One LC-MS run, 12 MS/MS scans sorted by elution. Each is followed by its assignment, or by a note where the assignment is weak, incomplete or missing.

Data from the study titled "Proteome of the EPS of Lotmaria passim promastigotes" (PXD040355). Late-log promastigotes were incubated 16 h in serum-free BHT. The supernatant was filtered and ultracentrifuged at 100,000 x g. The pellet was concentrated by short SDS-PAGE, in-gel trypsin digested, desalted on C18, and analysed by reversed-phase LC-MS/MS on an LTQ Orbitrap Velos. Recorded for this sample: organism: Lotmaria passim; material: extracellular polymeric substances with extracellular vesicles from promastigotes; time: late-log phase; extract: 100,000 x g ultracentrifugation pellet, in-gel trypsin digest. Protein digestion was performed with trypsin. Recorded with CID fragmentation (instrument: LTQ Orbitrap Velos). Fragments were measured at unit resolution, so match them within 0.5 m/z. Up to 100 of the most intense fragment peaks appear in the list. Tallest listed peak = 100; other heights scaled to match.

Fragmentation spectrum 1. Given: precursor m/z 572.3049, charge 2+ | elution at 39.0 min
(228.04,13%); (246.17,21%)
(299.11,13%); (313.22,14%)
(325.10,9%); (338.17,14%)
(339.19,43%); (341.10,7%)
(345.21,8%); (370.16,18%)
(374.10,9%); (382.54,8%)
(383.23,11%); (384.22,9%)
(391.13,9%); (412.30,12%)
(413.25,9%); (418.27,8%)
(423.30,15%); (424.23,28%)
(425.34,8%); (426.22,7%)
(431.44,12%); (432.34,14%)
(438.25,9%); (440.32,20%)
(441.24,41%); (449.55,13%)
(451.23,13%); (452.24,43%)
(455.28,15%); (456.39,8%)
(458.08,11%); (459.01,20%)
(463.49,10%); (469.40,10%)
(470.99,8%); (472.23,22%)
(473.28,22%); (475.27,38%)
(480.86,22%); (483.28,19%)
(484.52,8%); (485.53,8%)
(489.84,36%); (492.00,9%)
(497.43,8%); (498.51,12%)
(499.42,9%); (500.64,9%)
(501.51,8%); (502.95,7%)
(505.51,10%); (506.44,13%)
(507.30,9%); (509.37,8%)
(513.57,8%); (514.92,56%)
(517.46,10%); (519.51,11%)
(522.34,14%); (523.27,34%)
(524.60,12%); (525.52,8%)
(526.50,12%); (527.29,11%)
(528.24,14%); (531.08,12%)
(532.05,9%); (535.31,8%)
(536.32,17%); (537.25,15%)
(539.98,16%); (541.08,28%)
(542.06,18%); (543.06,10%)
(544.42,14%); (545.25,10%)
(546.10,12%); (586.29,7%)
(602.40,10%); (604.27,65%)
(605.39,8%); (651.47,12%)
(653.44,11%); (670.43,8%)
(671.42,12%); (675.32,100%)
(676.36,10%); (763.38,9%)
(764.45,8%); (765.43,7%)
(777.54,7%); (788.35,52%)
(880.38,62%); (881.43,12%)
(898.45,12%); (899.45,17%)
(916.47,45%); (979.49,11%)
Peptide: QVQLAENDVK (firm)
Theoretical neutral mass: 1142.5932 Da
Matched intensity: 40%
Cleavages seen: 6 of 9
Stretches of unproven order: Q1-V2, N7-D8, V9-K10
Labelled peaks:
228.04	b2
246.17	y2
338.17	b3-H2O or y6++
339.19	b3-NH3
441.24	a4
451.23	b4-H2O
452.24	b4-NH3
469.40	b4
475.27	y4
522.34	b5-H2O
523.27	b5-NH3
586.29	y5-H2O
604.27	y5
605.39	y5 isotope
675.32	y6
676.36	y6 isotope
788.35	y7
880.38	b8-H2O
898.45	b8
899.45	y8-NH3
916.47	y8
979.49	b9-H2O

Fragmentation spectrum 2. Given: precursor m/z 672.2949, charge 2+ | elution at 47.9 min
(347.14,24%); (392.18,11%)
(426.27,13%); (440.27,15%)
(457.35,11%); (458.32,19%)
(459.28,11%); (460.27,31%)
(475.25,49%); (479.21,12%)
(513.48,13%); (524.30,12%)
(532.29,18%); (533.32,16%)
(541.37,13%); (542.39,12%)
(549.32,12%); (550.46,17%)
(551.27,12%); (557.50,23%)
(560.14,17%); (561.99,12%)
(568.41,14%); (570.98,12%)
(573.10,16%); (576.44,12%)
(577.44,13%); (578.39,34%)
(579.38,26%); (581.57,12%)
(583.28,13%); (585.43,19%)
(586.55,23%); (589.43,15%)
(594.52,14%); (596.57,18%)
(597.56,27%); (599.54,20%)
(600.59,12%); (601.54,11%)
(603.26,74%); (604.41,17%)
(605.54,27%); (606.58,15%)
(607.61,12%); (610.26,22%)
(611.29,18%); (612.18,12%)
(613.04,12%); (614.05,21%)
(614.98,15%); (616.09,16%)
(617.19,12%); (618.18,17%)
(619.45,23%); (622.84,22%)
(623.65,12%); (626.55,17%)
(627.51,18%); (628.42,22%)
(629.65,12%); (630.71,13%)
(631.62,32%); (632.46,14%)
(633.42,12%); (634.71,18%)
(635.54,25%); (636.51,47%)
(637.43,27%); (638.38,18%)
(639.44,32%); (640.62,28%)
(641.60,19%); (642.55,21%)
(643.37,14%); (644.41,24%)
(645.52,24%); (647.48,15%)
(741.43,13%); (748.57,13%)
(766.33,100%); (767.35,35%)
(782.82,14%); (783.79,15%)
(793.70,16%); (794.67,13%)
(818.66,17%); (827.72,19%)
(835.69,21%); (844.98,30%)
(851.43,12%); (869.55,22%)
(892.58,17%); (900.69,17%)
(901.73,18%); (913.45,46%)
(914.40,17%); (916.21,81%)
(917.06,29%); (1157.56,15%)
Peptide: VSDEFYQQGDR (good)
Theoretical neutral mass: 1342.5790 Da
Matched intensity: 20%
Cleavages seen: 6 of 10
Stretches of unproven order: V1-S2, D3-E4, G9-R11
Labelled peaks:
347.14	y3
475.25	y4
578.39	b5
603.26	y5
604.41	y5 isotope
766.33	y6
767.35	y6 isotope
913.45	y7
914.40	y7 isotope
1157.56	y9

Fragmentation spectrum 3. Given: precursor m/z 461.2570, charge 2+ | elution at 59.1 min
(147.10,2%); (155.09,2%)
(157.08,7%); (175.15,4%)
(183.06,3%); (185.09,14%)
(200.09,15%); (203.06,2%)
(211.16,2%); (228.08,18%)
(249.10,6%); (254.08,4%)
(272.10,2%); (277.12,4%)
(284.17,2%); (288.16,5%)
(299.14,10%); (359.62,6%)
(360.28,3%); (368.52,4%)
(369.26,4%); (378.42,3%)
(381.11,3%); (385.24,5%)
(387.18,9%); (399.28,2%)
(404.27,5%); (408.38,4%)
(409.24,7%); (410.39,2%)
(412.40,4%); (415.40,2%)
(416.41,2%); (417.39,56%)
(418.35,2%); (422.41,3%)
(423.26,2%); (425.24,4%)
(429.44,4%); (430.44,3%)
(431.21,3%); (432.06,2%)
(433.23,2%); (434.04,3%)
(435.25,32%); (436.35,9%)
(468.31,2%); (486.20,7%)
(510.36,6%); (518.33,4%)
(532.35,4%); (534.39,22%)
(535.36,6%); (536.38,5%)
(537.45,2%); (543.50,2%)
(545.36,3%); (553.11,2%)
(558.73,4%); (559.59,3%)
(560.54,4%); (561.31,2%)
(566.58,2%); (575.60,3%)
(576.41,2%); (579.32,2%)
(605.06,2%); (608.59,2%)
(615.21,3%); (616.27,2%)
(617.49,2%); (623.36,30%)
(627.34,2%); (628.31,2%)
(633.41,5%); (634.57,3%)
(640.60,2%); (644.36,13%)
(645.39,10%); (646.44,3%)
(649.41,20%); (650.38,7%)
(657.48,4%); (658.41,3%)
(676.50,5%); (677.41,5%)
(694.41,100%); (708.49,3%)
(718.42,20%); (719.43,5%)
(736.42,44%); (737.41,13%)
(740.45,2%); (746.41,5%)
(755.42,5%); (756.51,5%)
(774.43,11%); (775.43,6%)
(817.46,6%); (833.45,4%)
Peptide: NLALEAYK (fair)
Labelled peaks:
147.10	y1
200.09	a2
211.16	b2-NH3
228.08	b2
299.14	b3
510.36	y4
623.36	y5
694.41	y6

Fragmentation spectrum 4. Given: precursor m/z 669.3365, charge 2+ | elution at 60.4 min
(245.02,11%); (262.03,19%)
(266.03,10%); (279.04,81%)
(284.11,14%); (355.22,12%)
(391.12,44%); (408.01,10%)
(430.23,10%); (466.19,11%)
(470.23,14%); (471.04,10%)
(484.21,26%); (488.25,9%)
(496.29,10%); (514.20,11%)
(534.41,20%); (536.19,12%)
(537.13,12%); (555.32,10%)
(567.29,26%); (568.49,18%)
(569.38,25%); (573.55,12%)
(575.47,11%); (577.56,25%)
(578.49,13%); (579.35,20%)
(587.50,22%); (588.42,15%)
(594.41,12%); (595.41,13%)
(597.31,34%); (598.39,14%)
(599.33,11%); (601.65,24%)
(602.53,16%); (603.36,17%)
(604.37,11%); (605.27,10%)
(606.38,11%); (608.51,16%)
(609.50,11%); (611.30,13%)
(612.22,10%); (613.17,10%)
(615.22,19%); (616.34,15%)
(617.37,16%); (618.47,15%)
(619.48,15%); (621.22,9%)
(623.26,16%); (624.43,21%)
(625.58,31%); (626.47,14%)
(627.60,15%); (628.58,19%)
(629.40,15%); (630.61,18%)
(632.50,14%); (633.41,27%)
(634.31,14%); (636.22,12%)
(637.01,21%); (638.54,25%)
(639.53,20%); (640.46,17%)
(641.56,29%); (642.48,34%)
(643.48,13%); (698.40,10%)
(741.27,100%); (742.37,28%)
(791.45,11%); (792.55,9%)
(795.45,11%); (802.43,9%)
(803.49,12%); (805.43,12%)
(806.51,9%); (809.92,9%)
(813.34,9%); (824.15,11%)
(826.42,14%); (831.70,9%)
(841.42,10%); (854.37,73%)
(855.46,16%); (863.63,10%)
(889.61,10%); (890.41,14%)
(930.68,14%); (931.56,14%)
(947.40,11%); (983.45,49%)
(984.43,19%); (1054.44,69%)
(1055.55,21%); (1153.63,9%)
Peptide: SPVAELSSYQEK (firm)
Theoretical neutral mass: 1336.6511 Da
Matched intensity: 31%
Cleavages seen: 7 of 11
Stretches of unproven order: Y9-K12
Labelled peaks:
266.03	b3-H2O
284.11	b3
355.22	b4
466.19	b5-H2O
484.21	b5
567.29	y4
597.31	b6
598.39	b6 isotope
625.58	y11++
741.27	y6
742.37	y6 isotope
854.37	y7
855.46	y7 isotope
983.45	y8
984.43	y8 isotope
1054.44	y9
1055.55	y9 isotope
1153.63	y10

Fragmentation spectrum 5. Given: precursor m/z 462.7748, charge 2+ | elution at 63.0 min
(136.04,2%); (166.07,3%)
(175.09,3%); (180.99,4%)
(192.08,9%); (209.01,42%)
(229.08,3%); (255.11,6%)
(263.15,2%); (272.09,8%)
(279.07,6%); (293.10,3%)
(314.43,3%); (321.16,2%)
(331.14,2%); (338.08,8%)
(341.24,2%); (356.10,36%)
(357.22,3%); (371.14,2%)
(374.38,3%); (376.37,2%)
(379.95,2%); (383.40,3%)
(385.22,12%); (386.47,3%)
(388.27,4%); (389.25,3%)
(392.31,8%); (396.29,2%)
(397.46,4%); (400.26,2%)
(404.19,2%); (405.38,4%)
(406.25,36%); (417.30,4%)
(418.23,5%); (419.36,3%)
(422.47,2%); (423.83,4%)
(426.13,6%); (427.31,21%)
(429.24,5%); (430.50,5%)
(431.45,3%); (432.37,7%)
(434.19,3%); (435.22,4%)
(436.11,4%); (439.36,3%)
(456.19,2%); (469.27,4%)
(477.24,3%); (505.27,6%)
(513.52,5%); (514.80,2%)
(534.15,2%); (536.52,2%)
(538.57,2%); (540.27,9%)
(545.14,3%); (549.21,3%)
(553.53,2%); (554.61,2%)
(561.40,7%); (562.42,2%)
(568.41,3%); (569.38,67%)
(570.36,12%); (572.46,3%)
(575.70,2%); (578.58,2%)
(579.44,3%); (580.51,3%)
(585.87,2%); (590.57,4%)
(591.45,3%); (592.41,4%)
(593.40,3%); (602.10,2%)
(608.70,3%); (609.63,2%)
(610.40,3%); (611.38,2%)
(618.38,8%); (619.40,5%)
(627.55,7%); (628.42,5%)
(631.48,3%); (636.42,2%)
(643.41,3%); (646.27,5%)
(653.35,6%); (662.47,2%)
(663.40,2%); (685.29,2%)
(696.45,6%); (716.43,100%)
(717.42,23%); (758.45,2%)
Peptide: AHFLALPR (good)
Theoretical neutral mass: 923.5341 Da
Matched intensity: 52%
Cleavages seen: 7 of 7
Stretches of unproven order: none
Labelled peaks:
175.09	y1
192.08	b2-NH3
209.01	b2
272.09	y2
356.10	b3
357.22	b3 isotope
385.22	y3
427.31	y7++
469.27	b4
540.27	b5
569.38	y5
570.36	y5 isotope
653.35	b6
716.43	y6
717.42	y6 isotope

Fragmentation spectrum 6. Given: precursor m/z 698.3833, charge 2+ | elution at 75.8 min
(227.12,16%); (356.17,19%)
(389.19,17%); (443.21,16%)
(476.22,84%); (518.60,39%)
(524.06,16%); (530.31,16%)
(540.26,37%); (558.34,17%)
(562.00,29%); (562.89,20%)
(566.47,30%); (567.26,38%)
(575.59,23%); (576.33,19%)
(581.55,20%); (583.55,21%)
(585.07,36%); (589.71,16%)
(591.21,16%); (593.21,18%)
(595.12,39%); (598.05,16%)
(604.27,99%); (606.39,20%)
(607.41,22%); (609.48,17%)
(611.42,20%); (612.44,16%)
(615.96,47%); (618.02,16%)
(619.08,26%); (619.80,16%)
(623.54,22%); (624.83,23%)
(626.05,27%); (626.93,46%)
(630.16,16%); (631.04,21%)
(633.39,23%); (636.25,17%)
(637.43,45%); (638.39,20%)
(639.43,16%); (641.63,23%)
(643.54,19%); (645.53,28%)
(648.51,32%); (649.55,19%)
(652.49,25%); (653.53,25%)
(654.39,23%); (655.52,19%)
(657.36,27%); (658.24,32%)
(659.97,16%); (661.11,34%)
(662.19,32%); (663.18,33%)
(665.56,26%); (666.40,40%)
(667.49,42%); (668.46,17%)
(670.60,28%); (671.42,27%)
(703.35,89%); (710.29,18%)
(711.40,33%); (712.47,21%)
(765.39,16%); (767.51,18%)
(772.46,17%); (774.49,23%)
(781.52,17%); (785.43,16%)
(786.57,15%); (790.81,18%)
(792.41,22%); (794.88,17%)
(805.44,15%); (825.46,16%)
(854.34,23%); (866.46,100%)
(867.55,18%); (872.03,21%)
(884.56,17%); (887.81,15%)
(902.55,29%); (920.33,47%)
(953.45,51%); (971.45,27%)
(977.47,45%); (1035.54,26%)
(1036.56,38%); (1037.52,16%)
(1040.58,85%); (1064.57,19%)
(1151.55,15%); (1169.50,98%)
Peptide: ILESSYVQSTLR (firm)
Theoretical neutral mass: 1394.7405 Da
Matched intensity: 28%
Cleavages seen: 8 of 11
Stretches of unproven order: T10-R12
Labelled peaks:
227.12	b2
356.17	b3
389.19	y3
443.21	b4
476.22	y4
530.31	b5
604.27	y5
703.35	y6
792.41	b7
866.46	y7
867.55	y7 isotope
920.33	b8
953.45	y8
1040.58	y9
1151.55	y10-H2O
1169.50	y10

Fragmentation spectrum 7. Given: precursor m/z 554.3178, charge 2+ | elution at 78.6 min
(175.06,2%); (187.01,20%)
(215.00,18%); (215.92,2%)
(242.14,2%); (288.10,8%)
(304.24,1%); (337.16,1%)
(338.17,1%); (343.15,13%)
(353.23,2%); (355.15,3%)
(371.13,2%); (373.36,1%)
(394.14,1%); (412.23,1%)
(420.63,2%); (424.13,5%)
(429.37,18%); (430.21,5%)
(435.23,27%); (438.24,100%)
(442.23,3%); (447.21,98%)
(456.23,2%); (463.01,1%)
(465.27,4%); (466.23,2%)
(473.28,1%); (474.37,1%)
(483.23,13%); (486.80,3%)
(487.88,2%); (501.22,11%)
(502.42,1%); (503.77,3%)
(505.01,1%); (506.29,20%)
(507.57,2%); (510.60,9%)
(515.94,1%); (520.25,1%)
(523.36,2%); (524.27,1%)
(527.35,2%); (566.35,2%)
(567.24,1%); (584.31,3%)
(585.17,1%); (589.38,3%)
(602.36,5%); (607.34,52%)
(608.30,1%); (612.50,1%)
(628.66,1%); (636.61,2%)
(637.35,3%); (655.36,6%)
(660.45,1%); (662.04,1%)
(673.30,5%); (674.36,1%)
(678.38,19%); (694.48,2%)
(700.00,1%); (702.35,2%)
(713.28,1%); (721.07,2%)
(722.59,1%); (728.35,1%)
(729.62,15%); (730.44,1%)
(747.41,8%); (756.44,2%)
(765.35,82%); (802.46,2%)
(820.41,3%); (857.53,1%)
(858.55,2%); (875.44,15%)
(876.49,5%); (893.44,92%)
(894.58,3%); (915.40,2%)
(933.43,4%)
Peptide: TIQSATAFLR (good)
Theoretical neutral mass: 1106.6084 Da
Matched intensity: 83%
Cleavages seen: 9 of 9
Stretches of unproven order: none
Labelled peaks:
175.06	y1
187.01	a2
215.00	b2
288.10	y2
343.15	b3
430.21	b4
435.23	y3
438.24	y8-H2O++
447.21	y8++
483.23	b5-H2O
501.22	b5
502.42	b5 isotope
503.77	y9++
506.29	y4
584.31	b6-H2O
585.17	b6-H2O isotope
589.38	y5-H2O
602.36	b6
607.34	y5
608.30	y5 isotope
655.36	b7-H2O
673.30	b7
674.36	b7 isotope
678.38	y6
747.41	y7-H2O
765.35	y7
802.46	b8-H2O
820.41	b8
875.44	y8-H2O
893.44	y8
894.58	y8 isotope
915.40	b9-H2O
933.43	b9

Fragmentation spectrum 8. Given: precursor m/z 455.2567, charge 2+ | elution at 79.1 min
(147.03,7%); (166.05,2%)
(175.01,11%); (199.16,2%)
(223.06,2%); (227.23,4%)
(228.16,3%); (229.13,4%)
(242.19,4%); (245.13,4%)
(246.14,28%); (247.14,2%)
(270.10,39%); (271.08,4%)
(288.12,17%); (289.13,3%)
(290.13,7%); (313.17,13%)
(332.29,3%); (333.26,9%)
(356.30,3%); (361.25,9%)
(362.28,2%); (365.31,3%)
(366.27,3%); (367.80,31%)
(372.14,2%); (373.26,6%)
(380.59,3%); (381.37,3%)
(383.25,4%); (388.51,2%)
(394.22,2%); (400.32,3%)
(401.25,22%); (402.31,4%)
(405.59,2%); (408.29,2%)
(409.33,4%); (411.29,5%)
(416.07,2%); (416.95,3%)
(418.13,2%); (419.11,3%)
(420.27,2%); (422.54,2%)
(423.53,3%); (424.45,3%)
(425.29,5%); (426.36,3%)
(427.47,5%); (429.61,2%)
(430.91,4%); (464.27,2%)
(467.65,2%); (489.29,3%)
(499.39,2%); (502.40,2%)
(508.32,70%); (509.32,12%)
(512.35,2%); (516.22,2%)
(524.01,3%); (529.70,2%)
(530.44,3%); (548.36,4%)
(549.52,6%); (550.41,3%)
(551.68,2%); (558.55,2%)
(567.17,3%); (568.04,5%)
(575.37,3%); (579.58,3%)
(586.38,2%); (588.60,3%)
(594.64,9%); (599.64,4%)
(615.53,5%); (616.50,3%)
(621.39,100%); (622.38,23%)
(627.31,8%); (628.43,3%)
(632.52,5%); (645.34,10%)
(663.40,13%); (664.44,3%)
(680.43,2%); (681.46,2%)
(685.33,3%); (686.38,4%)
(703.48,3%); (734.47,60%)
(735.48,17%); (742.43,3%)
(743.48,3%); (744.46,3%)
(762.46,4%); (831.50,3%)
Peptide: SSNIFLTK (fair)
Labelled peaks:
175.01	b2
361.25	y3
362.28	y3 isotope
508.32	y4
509.32	y4 isotope
621.39	y5
622.38	y5 isotope
645.34	b6-NH3
735.48	y6

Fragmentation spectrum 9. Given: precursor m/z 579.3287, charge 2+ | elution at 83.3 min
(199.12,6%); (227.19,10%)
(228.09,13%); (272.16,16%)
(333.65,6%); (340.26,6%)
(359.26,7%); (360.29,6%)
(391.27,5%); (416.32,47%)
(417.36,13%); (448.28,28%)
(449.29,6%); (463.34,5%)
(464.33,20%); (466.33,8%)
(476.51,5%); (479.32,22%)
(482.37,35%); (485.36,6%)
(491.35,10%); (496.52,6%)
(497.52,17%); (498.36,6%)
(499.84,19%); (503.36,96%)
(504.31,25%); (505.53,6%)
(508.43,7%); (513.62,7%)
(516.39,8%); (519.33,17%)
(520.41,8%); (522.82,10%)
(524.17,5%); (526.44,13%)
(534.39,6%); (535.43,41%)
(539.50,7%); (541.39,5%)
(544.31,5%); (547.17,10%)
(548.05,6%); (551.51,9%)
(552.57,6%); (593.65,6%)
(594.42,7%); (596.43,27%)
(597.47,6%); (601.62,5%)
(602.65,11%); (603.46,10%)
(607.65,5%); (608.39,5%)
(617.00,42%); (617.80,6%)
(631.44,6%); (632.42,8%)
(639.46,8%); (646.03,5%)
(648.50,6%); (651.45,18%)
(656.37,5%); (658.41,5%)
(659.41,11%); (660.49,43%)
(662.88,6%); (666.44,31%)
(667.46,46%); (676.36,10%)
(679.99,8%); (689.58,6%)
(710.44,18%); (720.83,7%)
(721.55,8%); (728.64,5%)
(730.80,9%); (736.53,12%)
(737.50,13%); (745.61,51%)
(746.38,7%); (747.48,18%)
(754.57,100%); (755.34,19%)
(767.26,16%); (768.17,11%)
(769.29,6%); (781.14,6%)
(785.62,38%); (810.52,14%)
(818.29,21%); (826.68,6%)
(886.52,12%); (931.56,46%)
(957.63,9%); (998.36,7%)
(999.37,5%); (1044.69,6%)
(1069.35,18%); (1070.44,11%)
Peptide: IILADLAGSER (good)
Theoretical neutral mass: 1156.6452 Da
Matched intensity: 17%
Cleavages seen: 8 of 10
Stretches of unproven order: S9-R11
Labelled peaks:
199.12	a2
227.19	b2
340.26	b3
391.27	y3
448.28	y4
449.29	y4 isotope
466.33	y9++
508.43	b5-H2O
519.33	y5
520.41	y5 isotope
522.82	y10++
526.44	b5
632.42	y6
639.46	b6
710.44	b7
747.48	y7
818.29	y8
931.56	y9
1044.69	y10

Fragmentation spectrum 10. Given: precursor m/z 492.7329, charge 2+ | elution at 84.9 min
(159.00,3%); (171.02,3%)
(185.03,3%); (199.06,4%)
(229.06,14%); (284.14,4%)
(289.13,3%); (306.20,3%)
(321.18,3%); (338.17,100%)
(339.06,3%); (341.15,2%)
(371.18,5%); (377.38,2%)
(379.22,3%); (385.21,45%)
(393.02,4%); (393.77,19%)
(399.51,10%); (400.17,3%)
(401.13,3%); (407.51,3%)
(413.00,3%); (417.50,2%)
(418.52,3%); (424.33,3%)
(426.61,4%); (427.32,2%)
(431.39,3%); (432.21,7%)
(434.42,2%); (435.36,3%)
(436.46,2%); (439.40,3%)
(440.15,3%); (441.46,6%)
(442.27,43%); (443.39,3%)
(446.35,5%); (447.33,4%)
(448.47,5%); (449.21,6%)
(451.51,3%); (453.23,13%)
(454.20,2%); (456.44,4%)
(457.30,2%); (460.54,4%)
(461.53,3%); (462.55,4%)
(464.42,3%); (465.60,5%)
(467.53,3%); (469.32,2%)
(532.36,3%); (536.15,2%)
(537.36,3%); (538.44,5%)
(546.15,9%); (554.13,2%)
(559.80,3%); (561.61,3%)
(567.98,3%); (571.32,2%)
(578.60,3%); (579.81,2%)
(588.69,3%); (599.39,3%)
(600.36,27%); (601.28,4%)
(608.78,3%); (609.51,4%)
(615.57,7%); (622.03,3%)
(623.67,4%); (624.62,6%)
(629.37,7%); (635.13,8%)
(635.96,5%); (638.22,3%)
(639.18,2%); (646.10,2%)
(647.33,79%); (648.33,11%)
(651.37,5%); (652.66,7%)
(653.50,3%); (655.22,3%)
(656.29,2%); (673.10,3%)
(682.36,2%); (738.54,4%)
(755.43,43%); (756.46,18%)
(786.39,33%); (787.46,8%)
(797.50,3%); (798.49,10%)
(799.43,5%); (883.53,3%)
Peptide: TPWFDYR (good)
Theoretical neutral mass: 983.4501 Da
Matched intensity: 51%
Cleavages seen: 5 of 6
Stretches of unproven order: Y6-R7
Labelled peaks:
199.06	b2
321.18	y2-NH3
338.17	y2
385.21	b3
393.77	y5++
442.27	y6++
453.23	y3
454.20	y3 isotope
532.36	b4
600.36	y4
601.28	y4 isotope
647.33	b5
648.33	b5 isotope
786.39	y5
787.46	y5 isotope
883.53	y6

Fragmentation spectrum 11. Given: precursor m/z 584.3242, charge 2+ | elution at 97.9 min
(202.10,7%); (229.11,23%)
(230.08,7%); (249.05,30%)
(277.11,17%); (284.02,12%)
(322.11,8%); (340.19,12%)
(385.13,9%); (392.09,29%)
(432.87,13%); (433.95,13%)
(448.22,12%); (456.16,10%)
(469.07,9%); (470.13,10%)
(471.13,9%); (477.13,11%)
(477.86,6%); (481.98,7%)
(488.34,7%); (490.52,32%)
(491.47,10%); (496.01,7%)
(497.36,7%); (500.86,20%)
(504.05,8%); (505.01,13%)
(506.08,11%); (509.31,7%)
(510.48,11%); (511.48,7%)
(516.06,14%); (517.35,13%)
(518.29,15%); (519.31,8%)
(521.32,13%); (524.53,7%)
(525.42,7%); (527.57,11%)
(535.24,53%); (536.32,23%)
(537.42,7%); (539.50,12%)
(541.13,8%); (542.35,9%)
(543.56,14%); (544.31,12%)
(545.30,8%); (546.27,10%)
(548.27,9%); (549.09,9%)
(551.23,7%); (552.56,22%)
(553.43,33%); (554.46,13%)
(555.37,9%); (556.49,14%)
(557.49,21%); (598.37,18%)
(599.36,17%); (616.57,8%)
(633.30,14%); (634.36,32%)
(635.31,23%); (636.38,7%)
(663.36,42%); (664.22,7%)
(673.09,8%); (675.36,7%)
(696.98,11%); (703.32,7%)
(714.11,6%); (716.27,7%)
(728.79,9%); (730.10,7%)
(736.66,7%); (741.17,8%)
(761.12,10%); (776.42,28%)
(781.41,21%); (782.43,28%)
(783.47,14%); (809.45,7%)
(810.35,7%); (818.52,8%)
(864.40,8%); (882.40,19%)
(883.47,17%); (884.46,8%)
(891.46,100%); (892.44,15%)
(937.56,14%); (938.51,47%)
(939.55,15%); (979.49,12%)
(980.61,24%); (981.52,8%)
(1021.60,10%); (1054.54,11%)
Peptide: LYDIQFQLK (good)
Theoretical neutral mass: 1166.6336 Da
Matched intensity: 27%
Cleavages seen: 6 of 8
Stretches of unproven order: F6-L8
Labelled peaks:
249.05	a2
277.11	b2
392.09	b3
518.29	y4-NH3
535.24	y4
536.32	y4 isotope
633.30	b5
663.36	y5
664.22	y5 isotope
776.42	y6
891.46	y7
892.44	y7 isotope
1021.60	b8
1054.54	y8

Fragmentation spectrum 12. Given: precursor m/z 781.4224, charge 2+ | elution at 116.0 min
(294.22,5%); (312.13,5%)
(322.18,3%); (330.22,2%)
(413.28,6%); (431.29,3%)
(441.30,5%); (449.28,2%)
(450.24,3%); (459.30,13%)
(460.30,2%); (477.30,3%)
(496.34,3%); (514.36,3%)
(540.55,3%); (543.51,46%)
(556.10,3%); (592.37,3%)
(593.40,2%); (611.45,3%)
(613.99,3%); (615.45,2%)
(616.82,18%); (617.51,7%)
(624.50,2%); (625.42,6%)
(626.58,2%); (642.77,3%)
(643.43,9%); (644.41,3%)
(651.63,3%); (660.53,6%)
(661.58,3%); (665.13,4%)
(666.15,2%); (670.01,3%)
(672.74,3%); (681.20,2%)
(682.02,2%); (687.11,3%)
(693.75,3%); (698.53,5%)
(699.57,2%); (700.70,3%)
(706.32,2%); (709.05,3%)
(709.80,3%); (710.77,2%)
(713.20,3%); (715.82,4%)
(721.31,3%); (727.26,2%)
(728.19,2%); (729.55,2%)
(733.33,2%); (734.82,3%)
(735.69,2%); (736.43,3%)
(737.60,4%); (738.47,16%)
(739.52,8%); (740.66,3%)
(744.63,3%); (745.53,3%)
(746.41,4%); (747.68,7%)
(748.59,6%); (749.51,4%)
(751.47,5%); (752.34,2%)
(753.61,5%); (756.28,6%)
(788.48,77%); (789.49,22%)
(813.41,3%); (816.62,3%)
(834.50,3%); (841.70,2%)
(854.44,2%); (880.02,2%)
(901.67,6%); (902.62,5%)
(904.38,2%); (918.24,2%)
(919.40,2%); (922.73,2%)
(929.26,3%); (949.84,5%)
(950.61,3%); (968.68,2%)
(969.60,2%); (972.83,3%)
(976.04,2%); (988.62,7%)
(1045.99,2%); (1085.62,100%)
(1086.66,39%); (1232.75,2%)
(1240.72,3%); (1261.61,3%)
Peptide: ELSFPSLPQLQFR (good)
Theoretical neutral mass: 1560.8300 Da
Matched intensity: 56%
Cleavages seen: 6 of 12
Stretches of unproven order: E1-S3, S6-L7, P8-L10, F12-R13
Labelled peaks:
312.13	b3-H2O
322.18	y2
330.22	b3
449.28	a4
450.24	y3
459.30	b4-H2O
477.30	b4
543.51	y9++
616.82	y10++
643.43	b6-H2O
644.41	b6-H2O isotope
788.48	y6
789.49	y6 isotope
988.62	y8
1085.62	y9
1086.66	y9 isotope
1232.75	y10
1240.72	b11